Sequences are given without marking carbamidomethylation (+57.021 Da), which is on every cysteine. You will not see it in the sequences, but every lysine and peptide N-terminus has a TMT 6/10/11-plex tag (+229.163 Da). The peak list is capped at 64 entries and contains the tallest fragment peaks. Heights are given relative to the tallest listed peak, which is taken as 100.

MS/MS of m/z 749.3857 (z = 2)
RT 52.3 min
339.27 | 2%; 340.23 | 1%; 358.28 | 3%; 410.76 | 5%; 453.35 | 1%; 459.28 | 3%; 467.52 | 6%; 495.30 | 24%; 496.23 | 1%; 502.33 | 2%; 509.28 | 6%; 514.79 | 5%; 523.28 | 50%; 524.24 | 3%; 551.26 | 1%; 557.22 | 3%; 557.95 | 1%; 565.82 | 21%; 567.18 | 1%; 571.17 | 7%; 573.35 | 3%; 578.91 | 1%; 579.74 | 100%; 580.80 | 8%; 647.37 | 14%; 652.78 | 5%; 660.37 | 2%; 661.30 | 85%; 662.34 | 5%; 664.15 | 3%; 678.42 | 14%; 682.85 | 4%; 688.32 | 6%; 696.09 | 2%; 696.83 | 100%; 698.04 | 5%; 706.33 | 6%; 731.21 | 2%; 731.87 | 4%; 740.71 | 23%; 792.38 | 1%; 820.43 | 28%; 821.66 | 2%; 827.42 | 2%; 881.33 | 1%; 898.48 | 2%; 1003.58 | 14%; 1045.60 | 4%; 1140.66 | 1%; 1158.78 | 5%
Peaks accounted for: y6 (678.42), y9 +PNN (1003.58), b2 +GA (358.28), b3 +H (495.30), b5 +PN (706.33), b6 +N (820.43), b8 +PQ (1045.60), b8(2+) (523.28), b9 +I (1158.78), b9(2+) (579.74), b11(2+) +YA (696.83), b5-18 (688.32), a3 (467.52), b10(2+) or y6-17 (661.30), prec-18(2+) (740.71), b3 isotope (496.23)
Candidate sequences: {"GAHPNNPQIYAS": "99%"}
Mods: only the fixed ones; Molecular formula: C63[13C]4H101N18[15N]O20; Precursor mass error: -0.4 ppm; Explained intensity: 78%; Specificity: one end was not made by the enzyme; Stretches of unproven order: G1-A2, P4-N5, P7-Q8, Y10-A11

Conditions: Sampled organism(s): Paratrimastix pyriformis. Recorded for this sample: material: cells; tmt channels: differential centrifugation subcellular fractions (LOPIT). The protease here was trypsin. Spectra were recorded on Orbitrap Fusion using CID fragmentation. Fragments were measured at unit resolution, so match them within 0.5 m/z.